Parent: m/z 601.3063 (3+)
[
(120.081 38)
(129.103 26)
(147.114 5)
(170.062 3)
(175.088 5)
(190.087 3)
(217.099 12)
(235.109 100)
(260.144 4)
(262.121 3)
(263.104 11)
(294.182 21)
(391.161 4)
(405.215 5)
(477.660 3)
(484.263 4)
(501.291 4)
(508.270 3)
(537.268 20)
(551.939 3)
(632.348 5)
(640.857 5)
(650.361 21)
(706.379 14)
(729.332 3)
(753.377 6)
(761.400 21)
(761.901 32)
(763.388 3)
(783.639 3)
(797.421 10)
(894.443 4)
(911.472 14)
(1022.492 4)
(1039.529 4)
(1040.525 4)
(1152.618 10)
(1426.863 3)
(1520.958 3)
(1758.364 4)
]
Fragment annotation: {"147.114": "y1 +K", "294.182": "y2 +F", "537.268": "y4 +NE", "650.361": "y5 +L", "797.421": "y6 +F", "911.472": "y7 +N", "1039.529": "y8 +Q", "1152.618": "y9 +I", "640.857": "y10++ +K", "706.379": "y11++ +M", "263.104": "b2 +DF", "391.161": "b3 +Q", "763.388": "b6 +MKI", "129.103": "y1-H2O", "405.215": "y3-H2O", "632.348": "y5-H2O", "894.443": "y7-NH3", "1022.492": "y8-NH3", "761.400": "y12-H2O++", "761.901": "y12-NH3++", "235.109": "a2", "260.144": "MK internal", "262.121": "NF internal", "501.291": "QMKI internal", "120.081": "F immonium", "1040.525": "y8 isotope"}
Top hit: DFQMKIQNFLNEFK (0.99)
Molecular formula: C83H124N20O23S
Precursor mass error: +5.6 ppm
Backbone bonds with an ion: 11 of 13
Protein: Uncharacterized protein CXorf38 (CXorf38, Q8TB03)
Location: 180-193
Organism: Homo sapiens
Order taken from the database: D1-F2, N11-E12

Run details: This sample is of Homo sapiens origin. The proteins had been digested by trypsin. Spectra were acquired by HCD fragmentation.